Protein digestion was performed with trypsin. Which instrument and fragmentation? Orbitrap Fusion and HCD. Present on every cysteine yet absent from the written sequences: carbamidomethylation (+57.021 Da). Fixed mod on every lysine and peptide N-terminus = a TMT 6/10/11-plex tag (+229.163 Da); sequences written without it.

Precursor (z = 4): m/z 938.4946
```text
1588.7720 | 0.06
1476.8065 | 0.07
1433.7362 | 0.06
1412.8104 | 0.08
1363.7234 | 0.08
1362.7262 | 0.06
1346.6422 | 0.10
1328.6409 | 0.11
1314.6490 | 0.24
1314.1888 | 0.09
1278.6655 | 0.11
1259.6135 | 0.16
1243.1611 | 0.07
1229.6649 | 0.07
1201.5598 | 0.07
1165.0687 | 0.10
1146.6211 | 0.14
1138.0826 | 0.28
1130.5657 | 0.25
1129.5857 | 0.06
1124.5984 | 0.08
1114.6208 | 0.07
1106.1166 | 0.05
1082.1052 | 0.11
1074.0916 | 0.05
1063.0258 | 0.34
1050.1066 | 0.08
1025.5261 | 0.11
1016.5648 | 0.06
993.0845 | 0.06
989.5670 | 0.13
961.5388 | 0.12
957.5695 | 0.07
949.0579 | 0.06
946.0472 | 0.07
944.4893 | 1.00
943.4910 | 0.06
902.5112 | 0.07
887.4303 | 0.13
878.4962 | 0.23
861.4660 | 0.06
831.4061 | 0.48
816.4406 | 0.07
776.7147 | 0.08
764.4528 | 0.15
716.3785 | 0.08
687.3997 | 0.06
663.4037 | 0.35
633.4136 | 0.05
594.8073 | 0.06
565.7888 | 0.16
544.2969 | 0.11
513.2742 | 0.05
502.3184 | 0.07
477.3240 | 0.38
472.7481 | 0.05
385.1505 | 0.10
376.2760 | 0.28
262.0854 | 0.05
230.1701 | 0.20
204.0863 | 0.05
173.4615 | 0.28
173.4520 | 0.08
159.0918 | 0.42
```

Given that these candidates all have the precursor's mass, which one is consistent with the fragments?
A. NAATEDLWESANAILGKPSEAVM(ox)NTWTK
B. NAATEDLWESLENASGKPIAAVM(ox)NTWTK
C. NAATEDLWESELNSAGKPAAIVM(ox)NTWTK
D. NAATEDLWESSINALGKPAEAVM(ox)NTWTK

B = NAATEDLWESLENASGKPIAAVM(ox)NTWTK. Matched fragment ions of the b and y series: 17 for A, 25 for B, 21 for C and 17 for D.

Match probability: 99%
Annotated peaks:
  376.28 y1
  477.32 y2
  663.40 y3
  764.45 y4
  878.50 y5
  1025.53 y6
  513.27 y6 2+
  1124.60 y7
  1476.81 y11
  946.05 y13 2+
  989.57 y14 2+
  1082.11 y16 2+
  1146.62 y17 2+
  716.38 b5
  831.41 b6
  944.49 b7
  1130.57 b8
  1259.61 b9
  1346.64 b10
  1588.77 b12
  1138.08 b17 2+
  1243.16 b19 2+
  1278.67 b20 2+
  1314.19 b21 2+
  1363.72 b22 2+
  861.47 y5-NH3
  1362.73 y10-NH3
  1412.81 y11-CH4SO
  957.57 y14-CH4SO 2+
  1016.56 y15-NH3 2+
  1050.11 y16-CH4SO 2+
  1114.62 y17-CH4SO 2+
  1328.64 b10-H2O
  262.09 internal M(ox)N
  502.32 internal SGK
  159.09 imm. W
  230.17 cleaved tag